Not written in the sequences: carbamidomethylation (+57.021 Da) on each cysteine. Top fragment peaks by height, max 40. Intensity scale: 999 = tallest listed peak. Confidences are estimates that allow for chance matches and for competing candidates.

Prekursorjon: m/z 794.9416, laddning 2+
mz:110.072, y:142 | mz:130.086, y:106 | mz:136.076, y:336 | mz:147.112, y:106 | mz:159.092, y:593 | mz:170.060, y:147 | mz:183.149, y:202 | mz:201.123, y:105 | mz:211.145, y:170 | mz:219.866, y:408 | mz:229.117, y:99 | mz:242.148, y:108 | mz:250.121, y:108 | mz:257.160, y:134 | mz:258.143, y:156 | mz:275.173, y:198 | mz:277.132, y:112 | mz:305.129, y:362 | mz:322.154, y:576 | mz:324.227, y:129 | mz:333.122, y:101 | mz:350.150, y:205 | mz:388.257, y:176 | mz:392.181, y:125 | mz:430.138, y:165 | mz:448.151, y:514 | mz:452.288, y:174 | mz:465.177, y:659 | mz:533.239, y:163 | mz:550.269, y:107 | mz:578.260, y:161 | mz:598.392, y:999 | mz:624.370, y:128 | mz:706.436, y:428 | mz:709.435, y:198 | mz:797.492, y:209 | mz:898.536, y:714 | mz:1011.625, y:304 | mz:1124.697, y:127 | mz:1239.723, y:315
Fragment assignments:
y1 147.112
y2 275.173
y3 388.257
y5 598.392
y7 797.492
y8 898.536
y9 1011.625
y10 1124.697
y11 1239.723
b2 350.150
b3 465.177
b4 578.260
y1-17 130.086
y2-18 257.160
y2-17 258.143
y6-17 709.435
a2 322.154
a4 550.269
internal-PL-28 183.149
internal-DL-28 201.123
internal-PL 211.145
internal-DL 229.117
internal-IQ 242.148
internal-PLI 324.227
internal-YDL 392.181
internal-QPLI 452.288
imm(Y) 136.076
imm(W) 159.092
What it could be: {"WYDLITAQPLIQK": "99%"}
Modified residues: none
Precursor error: +1.6 ppm
Intensity explained: 73%
Bonds covered: 9 of 12
From protein: Bifunctional glutamate/proline--tRNA ligase (GluProRS, P28668)
Protein positions: 146-158
Observed mass: 1587.869 Da
Stretches of unproven order: W1-Y2, A7-Q8, P9-L10

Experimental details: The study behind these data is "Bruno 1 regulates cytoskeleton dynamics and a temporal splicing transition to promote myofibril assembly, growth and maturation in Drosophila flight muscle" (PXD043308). Source species: Drosophila melanogaster. Sample conditions: material: flight muscle. The protease here was trypsin. The spectra come from Q Exactive HF, and fragmentation was by HCD.